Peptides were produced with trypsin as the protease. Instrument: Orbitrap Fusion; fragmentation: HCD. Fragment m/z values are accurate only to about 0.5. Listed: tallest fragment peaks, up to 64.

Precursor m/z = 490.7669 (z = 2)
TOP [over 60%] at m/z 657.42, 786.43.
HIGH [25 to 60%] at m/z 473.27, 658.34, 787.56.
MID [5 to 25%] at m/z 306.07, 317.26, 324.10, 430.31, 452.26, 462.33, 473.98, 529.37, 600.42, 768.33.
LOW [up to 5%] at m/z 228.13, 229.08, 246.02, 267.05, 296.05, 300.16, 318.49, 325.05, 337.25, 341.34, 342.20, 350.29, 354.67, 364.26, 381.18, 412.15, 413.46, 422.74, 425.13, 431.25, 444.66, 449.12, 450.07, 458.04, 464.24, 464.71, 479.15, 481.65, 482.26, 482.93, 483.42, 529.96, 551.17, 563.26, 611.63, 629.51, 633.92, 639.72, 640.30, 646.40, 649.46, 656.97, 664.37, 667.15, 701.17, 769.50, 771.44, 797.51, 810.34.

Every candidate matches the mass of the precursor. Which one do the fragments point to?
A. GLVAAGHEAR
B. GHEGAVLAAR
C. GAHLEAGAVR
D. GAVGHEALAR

Pick B, GHEGAVLAAR. The b and y ion matches total 6 for A, 13 for B, 4 for C and 5 for D.

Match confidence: confident, 99%
What each peak is:
y2-H2O: 228.13
y3-NH3: 300.16
b3-H2O: 306.07
y3: 317.26
b3: 324.10
b4: 381.18
y4: 430.31
b5: 452.26
y9^2+: 462.33
y5: 529.37
y6: 600.42
y7: 657.42
y7 13C: 658.34
b7: 664.37
y8: 786.43
y8 13C: 787.56